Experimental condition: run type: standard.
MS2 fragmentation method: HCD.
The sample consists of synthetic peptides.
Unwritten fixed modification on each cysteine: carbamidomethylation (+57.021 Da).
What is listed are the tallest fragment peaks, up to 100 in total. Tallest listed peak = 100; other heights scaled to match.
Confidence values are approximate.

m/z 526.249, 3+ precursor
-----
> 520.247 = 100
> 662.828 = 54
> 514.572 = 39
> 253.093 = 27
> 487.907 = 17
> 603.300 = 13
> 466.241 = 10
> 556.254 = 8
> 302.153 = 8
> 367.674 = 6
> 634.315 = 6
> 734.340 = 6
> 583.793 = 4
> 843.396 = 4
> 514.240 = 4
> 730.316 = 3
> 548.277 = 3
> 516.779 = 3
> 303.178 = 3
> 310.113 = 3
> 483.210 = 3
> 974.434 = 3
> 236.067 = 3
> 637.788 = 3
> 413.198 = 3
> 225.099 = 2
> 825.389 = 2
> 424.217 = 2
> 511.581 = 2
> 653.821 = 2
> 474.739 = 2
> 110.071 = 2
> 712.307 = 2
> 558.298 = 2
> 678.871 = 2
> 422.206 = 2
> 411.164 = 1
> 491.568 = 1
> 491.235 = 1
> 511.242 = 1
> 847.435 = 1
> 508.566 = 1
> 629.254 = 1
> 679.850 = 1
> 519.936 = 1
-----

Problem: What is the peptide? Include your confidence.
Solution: DHGTAFTIMHYAGR
Conf.: 99%

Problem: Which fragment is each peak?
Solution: 303.178: y3; 466.241: y4; 603.300: y5; 302.153: y5 2+; 734.340: y6; 367.674: y6 2+; 424.217: y7 2+; 474.739: y8 2+; 548.277: y9 2+; 583.793: y10 2+; 634.315: y11 2+; 662.828: y12 2+; 487.907: y13 3+; 253.093: b2; 310.113: b3; 411.164: b4; 730.316: b7; 843.396: b8; 422.206: b8 2+; 974.434: b9; 556.254: b10 2+; 637.788: b11 2+; 653.821: y12-H2O 2+; 712.307: b7-H2O; 825.389: b8-H2O; 413.198: b8-H2O 2+; 225.099: a2; 520.247: precursor-H2O 3+; 110.071: Imm-H